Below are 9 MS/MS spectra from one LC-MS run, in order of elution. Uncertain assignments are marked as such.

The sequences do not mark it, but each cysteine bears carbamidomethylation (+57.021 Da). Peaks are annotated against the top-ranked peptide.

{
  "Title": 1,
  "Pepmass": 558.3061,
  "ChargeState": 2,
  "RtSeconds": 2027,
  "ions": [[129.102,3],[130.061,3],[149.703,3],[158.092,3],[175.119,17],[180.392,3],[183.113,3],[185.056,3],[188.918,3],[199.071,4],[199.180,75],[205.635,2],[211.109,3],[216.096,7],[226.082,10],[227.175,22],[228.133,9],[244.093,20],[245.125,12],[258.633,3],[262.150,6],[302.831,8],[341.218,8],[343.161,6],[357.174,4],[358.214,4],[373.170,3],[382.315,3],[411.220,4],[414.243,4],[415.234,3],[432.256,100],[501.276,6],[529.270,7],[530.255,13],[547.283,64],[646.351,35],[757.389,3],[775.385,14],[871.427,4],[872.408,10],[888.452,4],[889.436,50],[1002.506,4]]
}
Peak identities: y1-NH3 158.09; y1 175.12; a2 199.18; b2 227.18; y7-H2O 871.43; y7-NH3 872.41; y7 889.44; y8 1002.51
Peptide: LLEENTQLR
Conf.: 50%

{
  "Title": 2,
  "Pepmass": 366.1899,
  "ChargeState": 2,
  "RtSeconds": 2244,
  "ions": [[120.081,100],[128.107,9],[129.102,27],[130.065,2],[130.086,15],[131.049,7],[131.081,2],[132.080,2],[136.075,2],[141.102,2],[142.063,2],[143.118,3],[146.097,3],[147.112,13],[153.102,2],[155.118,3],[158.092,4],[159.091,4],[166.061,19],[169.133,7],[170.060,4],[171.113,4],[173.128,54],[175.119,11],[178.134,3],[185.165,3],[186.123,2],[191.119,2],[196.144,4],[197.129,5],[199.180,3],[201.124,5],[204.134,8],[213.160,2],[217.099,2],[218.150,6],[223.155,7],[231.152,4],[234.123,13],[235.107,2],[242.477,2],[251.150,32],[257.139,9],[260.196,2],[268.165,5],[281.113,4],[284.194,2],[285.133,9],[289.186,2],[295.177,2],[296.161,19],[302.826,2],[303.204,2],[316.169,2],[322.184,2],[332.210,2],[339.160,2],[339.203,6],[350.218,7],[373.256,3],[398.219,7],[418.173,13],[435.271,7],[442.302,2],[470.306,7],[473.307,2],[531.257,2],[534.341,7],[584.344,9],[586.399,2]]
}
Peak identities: none
Peptide: unassigned

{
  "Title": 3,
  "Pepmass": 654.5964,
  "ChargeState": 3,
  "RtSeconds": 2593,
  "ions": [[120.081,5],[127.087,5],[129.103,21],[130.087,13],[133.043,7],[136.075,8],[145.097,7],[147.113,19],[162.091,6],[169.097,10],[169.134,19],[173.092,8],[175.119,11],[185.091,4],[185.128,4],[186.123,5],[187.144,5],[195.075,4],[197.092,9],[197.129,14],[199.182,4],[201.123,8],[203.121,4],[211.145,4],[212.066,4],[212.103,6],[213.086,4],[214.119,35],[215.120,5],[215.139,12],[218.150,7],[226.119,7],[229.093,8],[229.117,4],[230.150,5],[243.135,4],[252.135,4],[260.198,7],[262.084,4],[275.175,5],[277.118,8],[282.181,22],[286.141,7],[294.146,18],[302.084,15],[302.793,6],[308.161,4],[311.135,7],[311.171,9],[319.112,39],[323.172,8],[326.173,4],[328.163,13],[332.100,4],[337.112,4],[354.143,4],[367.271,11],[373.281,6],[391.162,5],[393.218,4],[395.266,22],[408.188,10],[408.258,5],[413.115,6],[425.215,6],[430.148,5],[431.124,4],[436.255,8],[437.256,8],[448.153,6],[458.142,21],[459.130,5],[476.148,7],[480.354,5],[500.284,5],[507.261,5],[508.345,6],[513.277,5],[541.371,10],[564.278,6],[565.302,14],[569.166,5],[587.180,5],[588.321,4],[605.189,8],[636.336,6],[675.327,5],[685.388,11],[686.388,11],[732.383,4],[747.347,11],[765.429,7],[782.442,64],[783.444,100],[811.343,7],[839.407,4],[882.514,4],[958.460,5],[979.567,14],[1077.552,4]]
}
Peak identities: none
Peptide: unidentified

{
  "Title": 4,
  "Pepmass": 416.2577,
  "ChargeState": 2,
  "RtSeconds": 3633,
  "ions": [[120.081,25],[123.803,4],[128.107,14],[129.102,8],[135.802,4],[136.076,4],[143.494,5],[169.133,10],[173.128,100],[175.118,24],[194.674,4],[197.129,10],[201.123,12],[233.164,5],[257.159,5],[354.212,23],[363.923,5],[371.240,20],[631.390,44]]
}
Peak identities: none
Peptide: no confident match

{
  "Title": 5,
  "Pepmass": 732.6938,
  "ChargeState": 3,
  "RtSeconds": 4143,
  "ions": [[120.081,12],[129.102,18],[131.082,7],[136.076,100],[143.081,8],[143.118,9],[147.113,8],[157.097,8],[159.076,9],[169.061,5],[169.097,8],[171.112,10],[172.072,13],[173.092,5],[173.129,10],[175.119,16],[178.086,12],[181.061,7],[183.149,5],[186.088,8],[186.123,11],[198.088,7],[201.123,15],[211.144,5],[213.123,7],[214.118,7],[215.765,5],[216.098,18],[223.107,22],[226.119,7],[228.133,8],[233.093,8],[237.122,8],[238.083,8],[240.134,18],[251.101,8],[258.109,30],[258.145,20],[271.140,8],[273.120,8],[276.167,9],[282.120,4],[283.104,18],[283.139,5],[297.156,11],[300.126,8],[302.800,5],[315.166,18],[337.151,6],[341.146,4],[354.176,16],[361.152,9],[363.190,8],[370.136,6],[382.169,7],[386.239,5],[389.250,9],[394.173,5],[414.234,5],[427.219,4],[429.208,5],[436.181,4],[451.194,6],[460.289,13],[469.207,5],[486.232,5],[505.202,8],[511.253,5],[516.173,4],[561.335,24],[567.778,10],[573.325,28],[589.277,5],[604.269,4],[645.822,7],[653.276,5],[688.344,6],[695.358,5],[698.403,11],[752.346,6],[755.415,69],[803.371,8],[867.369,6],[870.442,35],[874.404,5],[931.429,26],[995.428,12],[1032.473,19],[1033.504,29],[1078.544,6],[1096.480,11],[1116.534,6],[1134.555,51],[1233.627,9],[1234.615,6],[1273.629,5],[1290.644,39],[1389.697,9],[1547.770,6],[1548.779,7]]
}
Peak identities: none
Peptide: not identified

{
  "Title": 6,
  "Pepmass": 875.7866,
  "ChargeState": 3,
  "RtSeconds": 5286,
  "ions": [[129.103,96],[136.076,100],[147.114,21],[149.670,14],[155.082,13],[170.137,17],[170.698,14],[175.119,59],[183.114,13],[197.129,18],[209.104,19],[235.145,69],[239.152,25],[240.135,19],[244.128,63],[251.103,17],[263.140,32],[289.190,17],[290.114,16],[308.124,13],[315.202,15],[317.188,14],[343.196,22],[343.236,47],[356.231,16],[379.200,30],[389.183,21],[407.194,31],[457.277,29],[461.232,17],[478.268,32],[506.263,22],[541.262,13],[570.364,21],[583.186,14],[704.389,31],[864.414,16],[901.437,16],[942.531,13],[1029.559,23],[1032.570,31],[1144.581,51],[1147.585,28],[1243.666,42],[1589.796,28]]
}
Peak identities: none
Peptide: no peptide assigned

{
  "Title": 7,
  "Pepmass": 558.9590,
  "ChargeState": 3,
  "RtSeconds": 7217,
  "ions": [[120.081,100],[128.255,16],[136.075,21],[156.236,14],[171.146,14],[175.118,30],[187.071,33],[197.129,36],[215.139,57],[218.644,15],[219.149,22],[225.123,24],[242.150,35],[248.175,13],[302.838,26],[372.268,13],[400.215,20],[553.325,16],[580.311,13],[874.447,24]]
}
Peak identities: none
Peptide: unknown

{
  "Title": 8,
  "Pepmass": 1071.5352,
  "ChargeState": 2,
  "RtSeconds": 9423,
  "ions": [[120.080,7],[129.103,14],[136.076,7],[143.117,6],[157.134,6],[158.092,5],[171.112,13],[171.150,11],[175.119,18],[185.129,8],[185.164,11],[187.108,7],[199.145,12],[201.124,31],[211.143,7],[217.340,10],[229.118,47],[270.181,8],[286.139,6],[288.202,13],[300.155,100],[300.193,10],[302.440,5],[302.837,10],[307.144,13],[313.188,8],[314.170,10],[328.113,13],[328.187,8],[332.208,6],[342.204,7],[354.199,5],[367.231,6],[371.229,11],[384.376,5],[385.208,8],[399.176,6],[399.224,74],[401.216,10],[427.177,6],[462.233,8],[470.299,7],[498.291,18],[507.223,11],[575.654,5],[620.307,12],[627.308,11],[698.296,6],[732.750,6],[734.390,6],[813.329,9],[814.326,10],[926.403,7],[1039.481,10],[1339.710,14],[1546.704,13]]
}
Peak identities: none
Peptide: unknown

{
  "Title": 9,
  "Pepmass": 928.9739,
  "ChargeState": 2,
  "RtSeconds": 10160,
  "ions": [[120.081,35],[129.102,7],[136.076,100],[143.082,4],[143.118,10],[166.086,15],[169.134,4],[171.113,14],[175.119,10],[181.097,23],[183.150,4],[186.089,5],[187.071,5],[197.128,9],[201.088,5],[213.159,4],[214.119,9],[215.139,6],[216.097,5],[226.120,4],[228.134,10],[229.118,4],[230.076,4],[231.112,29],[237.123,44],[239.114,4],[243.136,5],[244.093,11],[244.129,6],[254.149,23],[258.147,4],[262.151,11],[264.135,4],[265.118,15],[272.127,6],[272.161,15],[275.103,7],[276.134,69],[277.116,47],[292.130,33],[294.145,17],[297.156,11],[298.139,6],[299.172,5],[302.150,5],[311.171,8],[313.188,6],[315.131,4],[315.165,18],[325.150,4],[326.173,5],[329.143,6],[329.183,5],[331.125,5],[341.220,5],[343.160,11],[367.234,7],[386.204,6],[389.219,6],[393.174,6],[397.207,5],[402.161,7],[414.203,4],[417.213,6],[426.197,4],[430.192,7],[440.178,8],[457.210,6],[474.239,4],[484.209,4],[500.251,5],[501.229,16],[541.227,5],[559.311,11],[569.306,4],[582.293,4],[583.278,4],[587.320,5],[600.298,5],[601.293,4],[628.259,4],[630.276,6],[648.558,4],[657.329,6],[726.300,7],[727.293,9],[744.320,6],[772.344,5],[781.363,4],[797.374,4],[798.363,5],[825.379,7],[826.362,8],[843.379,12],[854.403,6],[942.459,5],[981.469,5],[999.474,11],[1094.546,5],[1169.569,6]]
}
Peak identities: none
Peptide: none found

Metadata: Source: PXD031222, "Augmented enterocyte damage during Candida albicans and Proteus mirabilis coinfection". Species in the dataset: Candida albicans and Proteus mirabilis HI4320. Pellets were bead-beaten in SDS lysis buffer; supernatants were concentrated on C4 SPE. Proteins were reduced, alkylated, acetone-precipitated and digested with trypsin/LysC. Nano-LC on a 50 cm C18 column, positive ESI, Q Exactive HF data-dependent Top15 HCD, label-free. Sample conditions: strain: HI4320; medium: KBM cell culture medium; treatment: none (unconditioned medium); time: 5 h. Digested with trypsin. The mass spectrometer used for acquisition was Q Exactive HF.